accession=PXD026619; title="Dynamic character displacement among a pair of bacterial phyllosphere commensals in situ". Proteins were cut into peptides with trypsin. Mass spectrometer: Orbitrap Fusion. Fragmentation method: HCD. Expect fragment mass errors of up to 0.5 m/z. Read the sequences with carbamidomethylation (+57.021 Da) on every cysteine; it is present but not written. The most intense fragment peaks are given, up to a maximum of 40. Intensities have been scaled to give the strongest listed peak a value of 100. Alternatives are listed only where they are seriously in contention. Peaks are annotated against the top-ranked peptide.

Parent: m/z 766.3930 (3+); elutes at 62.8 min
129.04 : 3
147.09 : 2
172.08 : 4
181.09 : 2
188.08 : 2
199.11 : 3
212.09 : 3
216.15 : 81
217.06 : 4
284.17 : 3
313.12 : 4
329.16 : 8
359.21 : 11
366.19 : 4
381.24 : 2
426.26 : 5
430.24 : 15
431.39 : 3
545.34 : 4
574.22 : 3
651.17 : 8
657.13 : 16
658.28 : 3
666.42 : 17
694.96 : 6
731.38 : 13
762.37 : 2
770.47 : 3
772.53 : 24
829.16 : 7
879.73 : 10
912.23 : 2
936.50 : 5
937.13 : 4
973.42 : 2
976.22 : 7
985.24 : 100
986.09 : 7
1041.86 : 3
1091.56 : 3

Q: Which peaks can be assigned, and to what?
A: 147.09 y1 | 359.21 y3 | 430.24 y4 | 973.42 y9 | 666.42 y12++ | 772.53 y14++ | 829.16 y15++ | 879.73 y16++ | 936.50 y17++ | 985.24 y18++ | 657.13 y18+++ | 216.15 b2 | 329.16 b3 | 426.26 b4 | 129.04 y1-H2O | 651.17 y18-H2O+++ | 199.11 b2-NH3 | 188.08 a2 | 431.39 y4 M+1

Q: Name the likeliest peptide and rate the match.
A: TNIPNTLPDSRDTTILDAPDK
Reliability: 0.99